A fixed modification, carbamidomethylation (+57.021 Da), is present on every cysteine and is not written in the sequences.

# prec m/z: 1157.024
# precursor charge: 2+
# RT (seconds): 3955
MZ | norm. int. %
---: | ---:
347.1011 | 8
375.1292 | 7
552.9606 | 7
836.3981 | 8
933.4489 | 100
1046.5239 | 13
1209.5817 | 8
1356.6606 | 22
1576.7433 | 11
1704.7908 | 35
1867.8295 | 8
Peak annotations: 347.1011 internal CDA, 375.1292 b3, 836.3981 y7, 933.4489 y8, 1046.5239 y9, 1209.5817 y10, 1356.6606 y11, 1576.7433 y13, 1704.7908 y15
Suggested sequence: VCDAYGAGYFYIPGTETCLR, probability 90%
Modified residues: only the fixed ones; Elemental formula: C103H149N25O32S2; Intensity explained: 93%; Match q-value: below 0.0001

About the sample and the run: Taxon: Brucella abortus. Conditions of this sample: strain: 104-M; material: cells. Digestion: trypsin. Measurements were performed with Q Exactive as the instrument.